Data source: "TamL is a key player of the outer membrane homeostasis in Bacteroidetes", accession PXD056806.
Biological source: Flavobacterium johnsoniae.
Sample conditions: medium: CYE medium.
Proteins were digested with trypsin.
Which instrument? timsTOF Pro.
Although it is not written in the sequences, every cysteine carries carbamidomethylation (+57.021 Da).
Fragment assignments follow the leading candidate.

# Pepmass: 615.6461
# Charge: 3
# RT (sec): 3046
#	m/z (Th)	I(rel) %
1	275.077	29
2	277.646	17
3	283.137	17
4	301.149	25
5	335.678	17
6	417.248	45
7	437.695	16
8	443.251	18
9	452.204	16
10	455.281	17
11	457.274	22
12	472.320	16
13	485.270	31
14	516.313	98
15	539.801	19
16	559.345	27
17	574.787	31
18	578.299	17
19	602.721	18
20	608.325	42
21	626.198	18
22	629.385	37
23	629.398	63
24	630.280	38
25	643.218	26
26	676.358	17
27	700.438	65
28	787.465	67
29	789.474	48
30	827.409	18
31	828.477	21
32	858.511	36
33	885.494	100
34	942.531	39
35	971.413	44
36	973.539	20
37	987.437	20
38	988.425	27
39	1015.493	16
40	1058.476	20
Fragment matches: y3 +IER = 417.248, y4 +V = 516.313, y5 +I = 629.398, y6 +A = 700.438, y7 +S = 787.465, y8 +A = 858.511, b4 = 301.149, b6 +AI = 485.270, b12 = 987.437, b13 +A = 1058.476, b4-H2O = 283.137, a6 = 457.274
Top candidate: TGAAAICNGGGGASAIVIER, probability 90%
Elemental formula: C75H129N25O27S; Calculated monoisotopic mass: 1843.9210 Da; Precursor mass error: -2.5 ppm; Explained intensity: 40%; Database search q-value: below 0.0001; Neutral mass: 1843.916 Da